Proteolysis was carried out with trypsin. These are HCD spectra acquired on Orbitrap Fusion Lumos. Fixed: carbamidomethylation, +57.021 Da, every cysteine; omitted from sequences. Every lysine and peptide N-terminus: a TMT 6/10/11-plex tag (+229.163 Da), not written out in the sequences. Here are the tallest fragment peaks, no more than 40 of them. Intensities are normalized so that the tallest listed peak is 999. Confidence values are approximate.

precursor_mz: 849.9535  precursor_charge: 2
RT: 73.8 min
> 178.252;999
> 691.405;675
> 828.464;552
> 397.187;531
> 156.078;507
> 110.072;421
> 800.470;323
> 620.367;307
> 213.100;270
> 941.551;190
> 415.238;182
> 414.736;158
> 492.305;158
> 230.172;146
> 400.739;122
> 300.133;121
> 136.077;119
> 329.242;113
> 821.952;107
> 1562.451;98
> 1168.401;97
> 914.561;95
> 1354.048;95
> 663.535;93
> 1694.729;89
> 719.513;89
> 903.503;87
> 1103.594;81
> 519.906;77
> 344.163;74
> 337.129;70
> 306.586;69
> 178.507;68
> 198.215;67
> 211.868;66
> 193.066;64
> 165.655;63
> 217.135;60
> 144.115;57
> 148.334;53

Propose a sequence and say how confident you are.
VYQAHIPTYPSGH
Confidence in the match: firm, 99%
Alternatives: none

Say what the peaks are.
  156.078 y1
  213.100 y2
  300.133 y3
  397.187 y4
  329.242 b1
  492.305 b2
  620.367 b3
  691.405 b4
  828.464 b5
  941.551 b6
  800.470 a5
  110.072 H immonium
  136.077 Y immonium
  230.172 tag ion

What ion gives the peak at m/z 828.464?
mz=828.464; ion=b5; description=the first 5 residues (VYQAH), charge 1+

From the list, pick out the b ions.
b1, b2, b3, b4, b5 and b6.